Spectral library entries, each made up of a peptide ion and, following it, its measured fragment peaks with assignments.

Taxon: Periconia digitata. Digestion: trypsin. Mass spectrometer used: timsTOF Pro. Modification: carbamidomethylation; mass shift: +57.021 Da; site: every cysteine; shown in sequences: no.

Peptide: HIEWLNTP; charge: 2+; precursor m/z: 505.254
(1099.3220,703)
(1043.5500,1514)
(1011.4590,1364)
(1008.3860,1317)
(992.4770,1801)
(991.4940,7739)
(931.4740,1014)
(894.4400,2668) "b7"
(887.4140,582)
(879.4610,547)
(876.4140,1931) "b7-H2O"
(859.4440,757)
(854.4150,745)
(852.4240,643)
(850.4560,1758)
(845.3040,596)
(834.4130,522)
(793.3950,9707) "b6"
(792.3780,750)
(781.3890,1810)
(776.3800,668) "b6-NH3"
(765.3930,1236) "a6"
(759.3810,607)
(753.3590,555)
(743.3590,706)
(739.3490,4646)
(708.3060,488)
(704.3290,541)
(696.3670,658)
(679.3510,10000) "b5"
(662.3250,716)
(654.2430,520)
(651.3360,2742)
(633.3100,544)
(626.2960,580)
(619.2400,1311)
(610.2330,541)
(581.2660,582)
(580.3270,548)
(566.2660,7334) "b4"
(540.2780,639)
(538.2710,2581) "a4"
(533.2600,674)
(521.2530,767)
(515.2470,812)
(499.8880,511)
(474.2370,598)
(473.0970,492)
(463.1940,624)
(460.1940,514)
(439.7380,825)
(438.1850,1019)
(397.2160,773)
(394.2000,493)
(383.2260,561)
(380.1870,1350) "b3"
(362.1760,492) "b3-H2O"
(319.2110,586)
(316.1200,981)
(313.1470,1465) "y3-H2O"
(281.1590,667)
(251.1430,1254)
(238.1260,641)
(216.0950,491)
Confidence in the match: 99%